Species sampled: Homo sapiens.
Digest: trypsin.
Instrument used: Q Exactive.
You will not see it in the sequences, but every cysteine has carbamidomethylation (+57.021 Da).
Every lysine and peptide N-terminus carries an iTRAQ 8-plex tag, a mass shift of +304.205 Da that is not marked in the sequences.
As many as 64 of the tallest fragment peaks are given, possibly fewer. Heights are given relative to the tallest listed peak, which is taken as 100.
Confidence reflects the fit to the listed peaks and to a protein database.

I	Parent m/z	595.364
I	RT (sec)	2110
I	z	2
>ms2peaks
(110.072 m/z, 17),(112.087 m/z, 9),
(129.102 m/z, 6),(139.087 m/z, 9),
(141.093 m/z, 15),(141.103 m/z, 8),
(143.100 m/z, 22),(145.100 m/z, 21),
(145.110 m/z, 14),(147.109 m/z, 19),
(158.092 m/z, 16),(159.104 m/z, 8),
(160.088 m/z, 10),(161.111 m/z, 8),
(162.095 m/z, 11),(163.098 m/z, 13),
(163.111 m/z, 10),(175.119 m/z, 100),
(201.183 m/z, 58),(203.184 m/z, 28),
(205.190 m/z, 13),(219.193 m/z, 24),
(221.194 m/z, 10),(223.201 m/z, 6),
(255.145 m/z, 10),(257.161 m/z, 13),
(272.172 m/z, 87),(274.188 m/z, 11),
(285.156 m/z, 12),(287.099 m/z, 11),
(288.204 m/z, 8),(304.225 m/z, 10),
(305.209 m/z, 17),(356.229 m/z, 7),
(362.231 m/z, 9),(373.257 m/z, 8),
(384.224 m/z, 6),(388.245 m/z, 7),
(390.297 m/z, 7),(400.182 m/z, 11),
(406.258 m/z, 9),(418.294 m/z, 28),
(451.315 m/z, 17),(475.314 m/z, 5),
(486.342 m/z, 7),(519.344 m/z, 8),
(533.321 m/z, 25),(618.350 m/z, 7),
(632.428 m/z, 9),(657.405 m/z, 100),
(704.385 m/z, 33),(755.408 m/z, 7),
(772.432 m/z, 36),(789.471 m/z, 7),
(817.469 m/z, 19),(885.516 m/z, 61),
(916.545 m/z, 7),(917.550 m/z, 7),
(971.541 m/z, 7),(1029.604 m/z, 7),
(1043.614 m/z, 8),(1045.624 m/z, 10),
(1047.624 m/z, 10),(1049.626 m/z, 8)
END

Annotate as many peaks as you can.
657.41 y6+; 175.12 y1+; 772.43 y7+; 704.39 b4+; 418.29 b1+; 533.32 b2+; 817.47 b5+; 158.09 y1-NH3+; 257.16 y2-NH3+; 285.16 internal GNL; 274.19 y2+; 400.18 internal DGNL; 287.10 internal DGN; 112.09 immonium R-NH3; 373.26 y3+; 390.30 a1+; 356.23 y3-NH3+; 917.55 b6+ iso1; 755.41 y7-NH3+; 486.34 y4+; 916.55 b6+; 384.22 internal GNLV

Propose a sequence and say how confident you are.
IDGNLVVR [0.99]

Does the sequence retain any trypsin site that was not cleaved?
No missed cleavages.

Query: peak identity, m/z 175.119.
What appears at m/z 175.119 is y1+, namely the last residue (R), charge 1+.

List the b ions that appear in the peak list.
b1, b2, b4, b5 and b6.